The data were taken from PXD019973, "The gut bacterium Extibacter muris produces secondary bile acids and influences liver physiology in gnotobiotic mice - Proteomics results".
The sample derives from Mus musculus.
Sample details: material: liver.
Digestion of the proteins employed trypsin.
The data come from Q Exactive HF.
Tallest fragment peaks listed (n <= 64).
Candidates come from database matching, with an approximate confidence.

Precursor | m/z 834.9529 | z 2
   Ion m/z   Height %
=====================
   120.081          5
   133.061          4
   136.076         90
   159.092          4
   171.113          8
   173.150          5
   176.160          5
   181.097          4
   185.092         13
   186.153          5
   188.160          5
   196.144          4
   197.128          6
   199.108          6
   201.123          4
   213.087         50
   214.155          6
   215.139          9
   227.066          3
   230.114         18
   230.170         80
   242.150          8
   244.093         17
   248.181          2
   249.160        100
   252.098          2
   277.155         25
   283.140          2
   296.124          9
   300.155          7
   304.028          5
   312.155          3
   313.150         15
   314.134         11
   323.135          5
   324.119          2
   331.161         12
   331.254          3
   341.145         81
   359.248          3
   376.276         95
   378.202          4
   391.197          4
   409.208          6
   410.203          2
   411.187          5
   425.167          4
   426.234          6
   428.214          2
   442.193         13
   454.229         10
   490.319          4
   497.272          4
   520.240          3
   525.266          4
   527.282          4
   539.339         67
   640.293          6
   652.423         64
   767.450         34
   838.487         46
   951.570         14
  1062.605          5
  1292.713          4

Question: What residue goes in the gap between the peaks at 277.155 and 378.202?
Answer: They sit 101.047 apart, and that matches threonine (T) (residue mass 101.048).

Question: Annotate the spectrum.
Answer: a2 = 249.16 | y1 = 376.28 | Imm-Y = 136.08 | PDQ internal = 341.15 | cleaved tag = 230.17 | y2 = 539.34 | y3 = 652.42 | PD internal = 213.09 | y5 = 838.49 | y4 = 767.45 | b2 = 277.16 | DQ internal = 244.09 | y6 = 951.57 | PD-CO internal = 185.09 | TPDQ internal = 442.19 | TPD internal = 314.13 | PDQL internal = 454.23 | TPD-H2O internal = 296.12 | IT internal = 215.14 | TP-CO internal = 171.11 | QL internal = 242.15 | LAD internal = 300.16 | TP internal = 199.11 | QL-CO internal = 214.16 | PDQLAD internal = 640.29 | IT-H2O internal = 197.13 | y7-NH3 = 1062.61 | b3 = 378.20 | TP-H2O internal = 181.10 | PDQLA internal = 525.27 | y1-NH3 = 359.25 | DQLA internal = 428.21

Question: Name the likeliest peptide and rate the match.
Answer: YITPDQLADLYK(+229.16) - high, 99%

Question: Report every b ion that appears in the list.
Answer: b2 and b3.

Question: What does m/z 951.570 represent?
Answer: m/z 951.570 represents y6, namely the last 6 residues (LADLYK), charge 1+.